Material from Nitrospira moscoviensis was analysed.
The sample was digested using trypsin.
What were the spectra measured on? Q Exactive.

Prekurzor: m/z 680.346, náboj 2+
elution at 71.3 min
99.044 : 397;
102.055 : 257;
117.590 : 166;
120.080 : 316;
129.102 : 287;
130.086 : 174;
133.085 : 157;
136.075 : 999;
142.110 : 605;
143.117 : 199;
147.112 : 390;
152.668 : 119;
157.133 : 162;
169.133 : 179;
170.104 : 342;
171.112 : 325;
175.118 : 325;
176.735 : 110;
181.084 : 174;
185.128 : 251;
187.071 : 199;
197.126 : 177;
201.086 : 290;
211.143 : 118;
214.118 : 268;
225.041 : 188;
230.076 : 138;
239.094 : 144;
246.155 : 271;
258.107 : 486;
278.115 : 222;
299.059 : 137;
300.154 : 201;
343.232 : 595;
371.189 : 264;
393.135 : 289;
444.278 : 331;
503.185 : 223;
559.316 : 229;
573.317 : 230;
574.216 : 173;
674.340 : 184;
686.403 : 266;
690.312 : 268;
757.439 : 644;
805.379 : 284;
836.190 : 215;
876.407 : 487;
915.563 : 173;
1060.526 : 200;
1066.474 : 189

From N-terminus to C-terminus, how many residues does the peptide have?
Its length is 13 residues.

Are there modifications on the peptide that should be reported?
No modifications to list.

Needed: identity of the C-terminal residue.
Arginine (R).

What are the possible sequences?
IGEALAMDLAEAR
Certainty: 0.99

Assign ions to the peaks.
y1+ at 175.118, y2+ at 246.155, y5+ at 559.316, y6+ at 674.340, y7+ at 805.379, y8+ at 876.407, y10+ at 1060.526, b2+ at 171.112, b3+ at 300.154, b4+ at 371.189, a2+ at 143.117, GEA internal at 258.107, immonium E at 102.055

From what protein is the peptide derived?
DNA polymerase III subunit delta' (holB, A0A0K2GFV6), residues 227 to 239.

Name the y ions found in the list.
y1, y2, y5, y6, y7, y8 and y10.

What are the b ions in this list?
b2, b3 and b4.

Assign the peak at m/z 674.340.
The identity of the m/z 674.340 peak is y6+: the last 6 residues (DLAEAR), charge 1+.